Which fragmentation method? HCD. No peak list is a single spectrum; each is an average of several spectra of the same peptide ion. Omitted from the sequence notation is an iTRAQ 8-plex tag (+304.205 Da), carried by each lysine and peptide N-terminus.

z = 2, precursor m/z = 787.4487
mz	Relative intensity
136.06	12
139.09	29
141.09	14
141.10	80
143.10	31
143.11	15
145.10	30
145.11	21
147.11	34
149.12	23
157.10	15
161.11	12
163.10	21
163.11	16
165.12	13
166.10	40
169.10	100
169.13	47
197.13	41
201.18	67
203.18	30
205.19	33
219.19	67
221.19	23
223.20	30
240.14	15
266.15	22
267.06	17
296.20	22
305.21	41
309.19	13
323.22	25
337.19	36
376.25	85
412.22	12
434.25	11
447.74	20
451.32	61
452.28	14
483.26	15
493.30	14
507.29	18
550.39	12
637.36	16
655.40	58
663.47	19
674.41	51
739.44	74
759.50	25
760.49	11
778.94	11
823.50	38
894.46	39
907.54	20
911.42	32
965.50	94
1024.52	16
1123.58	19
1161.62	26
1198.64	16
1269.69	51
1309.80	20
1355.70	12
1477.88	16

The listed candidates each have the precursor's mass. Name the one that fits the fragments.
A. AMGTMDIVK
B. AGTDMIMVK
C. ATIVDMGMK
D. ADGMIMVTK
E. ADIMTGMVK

Answer: A

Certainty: very high, 99%
Matched peaks:
b1	376.25
y1	451.32
tag ion	305.21
b6	911.42
b8	1123.58
y3	663.47
b2	507.29
y8	1198.64
b7	1024.52
y2	550.39
y4-H2O	760.49
prec-NH3 2+	778.94